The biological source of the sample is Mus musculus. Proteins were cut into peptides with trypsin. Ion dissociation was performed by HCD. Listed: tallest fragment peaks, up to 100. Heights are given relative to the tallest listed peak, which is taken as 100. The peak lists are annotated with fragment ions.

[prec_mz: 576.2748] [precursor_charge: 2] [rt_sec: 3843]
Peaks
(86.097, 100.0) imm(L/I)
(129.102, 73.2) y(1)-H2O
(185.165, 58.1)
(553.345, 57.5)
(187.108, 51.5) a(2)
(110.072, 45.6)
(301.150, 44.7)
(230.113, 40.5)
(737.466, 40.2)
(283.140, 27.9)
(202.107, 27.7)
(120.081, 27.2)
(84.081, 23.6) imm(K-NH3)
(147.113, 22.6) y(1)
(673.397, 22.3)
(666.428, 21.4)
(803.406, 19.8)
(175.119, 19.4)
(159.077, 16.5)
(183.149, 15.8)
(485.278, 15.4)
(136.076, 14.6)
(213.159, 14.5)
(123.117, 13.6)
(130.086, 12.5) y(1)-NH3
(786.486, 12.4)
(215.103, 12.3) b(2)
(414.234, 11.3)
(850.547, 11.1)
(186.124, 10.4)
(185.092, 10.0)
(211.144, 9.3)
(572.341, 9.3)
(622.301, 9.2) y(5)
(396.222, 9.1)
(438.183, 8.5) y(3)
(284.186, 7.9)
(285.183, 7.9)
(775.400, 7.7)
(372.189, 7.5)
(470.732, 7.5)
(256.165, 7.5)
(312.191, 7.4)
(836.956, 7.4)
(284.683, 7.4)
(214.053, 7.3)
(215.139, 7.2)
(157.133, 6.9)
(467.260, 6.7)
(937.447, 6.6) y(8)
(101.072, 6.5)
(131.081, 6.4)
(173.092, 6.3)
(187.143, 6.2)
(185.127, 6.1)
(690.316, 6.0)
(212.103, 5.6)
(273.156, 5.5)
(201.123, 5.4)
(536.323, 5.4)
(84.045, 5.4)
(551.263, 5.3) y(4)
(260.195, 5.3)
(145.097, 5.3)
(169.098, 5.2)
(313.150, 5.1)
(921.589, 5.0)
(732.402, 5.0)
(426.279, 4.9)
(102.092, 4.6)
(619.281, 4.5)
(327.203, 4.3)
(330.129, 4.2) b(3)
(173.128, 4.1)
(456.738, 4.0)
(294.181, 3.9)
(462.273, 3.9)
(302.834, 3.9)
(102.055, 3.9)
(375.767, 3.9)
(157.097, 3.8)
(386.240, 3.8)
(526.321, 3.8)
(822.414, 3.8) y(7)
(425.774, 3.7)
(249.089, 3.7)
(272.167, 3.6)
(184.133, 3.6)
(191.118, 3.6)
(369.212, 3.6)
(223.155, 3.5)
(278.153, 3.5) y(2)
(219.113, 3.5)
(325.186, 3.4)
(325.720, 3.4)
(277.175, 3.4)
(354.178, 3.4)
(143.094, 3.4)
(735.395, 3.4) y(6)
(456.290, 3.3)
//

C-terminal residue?
K, that is, lysine.

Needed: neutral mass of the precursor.
In daltons, 1150.535, from (m/z − 1.00728) × 2.

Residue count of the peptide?
It contains 10 residues.

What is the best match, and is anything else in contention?
DVDSLALC(cam)MK
Match confidence: 99%
Likely interfering peptide: SAAAIALPPIAR/2 at m/z 575.85, with b(2) 159.077, y(1) 175.119, b(3) 230.113, b(4) 301.150, b(5) 414.234, y(4) 456.290, y(5) 553.345, y(6) 666.428, y(7) 737.466, y(8) 850.547, y(9) 921.589